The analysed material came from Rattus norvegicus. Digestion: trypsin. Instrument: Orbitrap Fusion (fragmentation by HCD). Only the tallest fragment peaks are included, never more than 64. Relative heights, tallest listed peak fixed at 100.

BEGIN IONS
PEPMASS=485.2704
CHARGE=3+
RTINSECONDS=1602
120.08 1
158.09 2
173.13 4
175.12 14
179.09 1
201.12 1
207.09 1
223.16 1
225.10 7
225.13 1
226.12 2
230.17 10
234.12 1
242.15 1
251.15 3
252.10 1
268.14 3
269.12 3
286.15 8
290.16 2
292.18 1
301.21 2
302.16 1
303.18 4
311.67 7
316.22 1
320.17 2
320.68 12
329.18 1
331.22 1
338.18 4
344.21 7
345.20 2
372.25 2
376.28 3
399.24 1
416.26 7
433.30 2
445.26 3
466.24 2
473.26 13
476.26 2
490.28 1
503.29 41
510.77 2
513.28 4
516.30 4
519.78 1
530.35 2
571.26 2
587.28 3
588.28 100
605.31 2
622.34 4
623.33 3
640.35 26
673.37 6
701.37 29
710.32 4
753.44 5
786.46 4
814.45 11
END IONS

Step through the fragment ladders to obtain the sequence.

Taking the precursor at m/z 485.2704 with its charge of 3+, we get a neutral mass of 1452.789 Da.

The y-ion series, read from the C-terminus, with a start of 19.018 (water plus a proton):
y1 175.12: +156.10 = R
y2 303.18: +128.06 = Q
y3 416.26: +113.08 = L/I
y4 503.29: +87.03 = S
y5 640.35: +137.06 = H
y6 753.44: +113.09 = L/I
Delta (MH+ - last y): 700.36 = a stretch that the mass alone does not identify

b-ion ladder, read starting at the N-terminus, from a single proton (1.007):
b1 344.21: +343.20 = N with the terminal +229.16
b2 473.26: +129.05 = E
b3 588.28: +115.02 = D
b4 701.37: +113.09 = L/I
b5 814.45: +113.08 = L/I

The matched sequence, [+229.1629]-NEDLLHSIQR, has a theoretical mass of 1452.789 Da. The ladders do not distinguish L from I.

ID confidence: almost certain
Fragment assignments: [(158.09, "y1-NH3"), (173.13, "internal-SI-CO"), (175.12, "y1"), (201.12, "internal-SI"), (207.09, "internal-HS-H2O"), (223.16, "internal-LH-CO"), (225.10, "internal-HS"), (230.17, "cleaved tag"), (242.15, "internal-IQ"), (251.15, "internal-LH"), (286.15, "y2-NH3"), (303.18, "y2"), (311.67, "y5-H2O++"), (316.22, "a1"), (320.17, "internal-LHS-H2O"), (320.68, "y5++"), (329.18, "internal-SIQ"), (338.18, "internal-LHS"), (344.21, "b1"), (399.24, "y3-NH3"), (416.26, "y3"), (445.26, "a2"), (466.24, "internal-HSIQ"), (473.26, "b2"), (476.26, "b6++"), (503.29, "y4"), (510.77, "b7-H2O++"), (519.78, "b7++"), (571.26, "b3-NH3"), (588.28, "b3"), (622.34, "y5-H2O"), (623.33, "y5-NH3"), (640.35, "y5"), (673.37, "a4"), (701.37, "b4"), (753.44, "y6"), (786.46, "a5"), (814.45, "b5")]